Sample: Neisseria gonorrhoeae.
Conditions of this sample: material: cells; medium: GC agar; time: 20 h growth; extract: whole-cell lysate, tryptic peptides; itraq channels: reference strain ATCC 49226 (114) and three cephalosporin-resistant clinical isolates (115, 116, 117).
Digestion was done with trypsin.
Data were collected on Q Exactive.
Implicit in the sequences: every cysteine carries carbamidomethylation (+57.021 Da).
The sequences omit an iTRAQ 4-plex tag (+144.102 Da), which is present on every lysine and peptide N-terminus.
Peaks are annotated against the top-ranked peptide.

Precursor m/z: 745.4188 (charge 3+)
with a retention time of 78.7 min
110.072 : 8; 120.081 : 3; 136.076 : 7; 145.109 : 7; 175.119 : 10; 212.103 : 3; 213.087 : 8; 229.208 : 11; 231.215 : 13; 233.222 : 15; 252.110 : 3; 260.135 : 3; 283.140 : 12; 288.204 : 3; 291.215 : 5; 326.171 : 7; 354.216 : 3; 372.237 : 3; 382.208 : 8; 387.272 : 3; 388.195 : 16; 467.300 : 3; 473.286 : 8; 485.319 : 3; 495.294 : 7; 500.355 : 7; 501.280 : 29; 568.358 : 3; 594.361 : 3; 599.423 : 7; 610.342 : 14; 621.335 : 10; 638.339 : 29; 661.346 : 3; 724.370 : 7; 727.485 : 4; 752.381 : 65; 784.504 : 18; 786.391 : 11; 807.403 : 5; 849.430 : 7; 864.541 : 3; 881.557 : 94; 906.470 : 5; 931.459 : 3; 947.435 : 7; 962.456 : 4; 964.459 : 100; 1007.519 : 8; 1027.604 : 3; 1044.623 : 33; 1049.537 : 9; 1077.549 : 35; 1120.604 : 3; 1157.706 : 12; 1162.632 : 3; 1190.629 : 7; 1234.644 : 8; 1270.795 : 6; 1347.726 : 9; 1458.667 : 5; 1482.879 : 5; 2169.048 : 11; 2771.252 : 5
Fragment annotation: 110.072 -> immonium H, 136.076 -> immonium Y, 145.109 -> cleaved tag, 175.119 -> y1, 212.103 -> internal NP, 213.087 -> internal PD, 252.110 -> internal HN, 260.135 -> b1, 283.140 -> internal PGQ, 288.204 -> y2, 326.171 -> internal PDL, 382.208 -> internal PGQV, 387.272 -> y3, 388.195 -> b2, 473.286 -> a3, 495.294 -> internal PGQVL, 500.355 -> y4, 501.280 -> b3, 594.361 -> internal PGQVLV, 599.423 -> y5, 610.342 -> a4, 638.339 -> b4, 727.485 -> y6, 752.381 -> b5, 784.504 -> y7, 849.430 -> b6, 881.557 -> y8, 947.435 -> b7-NH3, 964.459 -> b7, 1027.604 -> y9-NH3, 1044.623 -> y9, 1077.549 -> b8, 1157.706 -> y10, 1162.632 -> a9, 1190.629 -> b9, 1270.795 -> y11, 1482.879 -> y13
Proposed peptide: DQIHNPDLIYPGQVLVLR
Match probability: 99%
Modified residues: only the fixed ones
Chemical formula: C99[13C]3H164N27[15N]O28
Theoretical neutral mass: 2233.2341 Da
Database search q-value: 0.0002
Order not fixed by the main ion series: none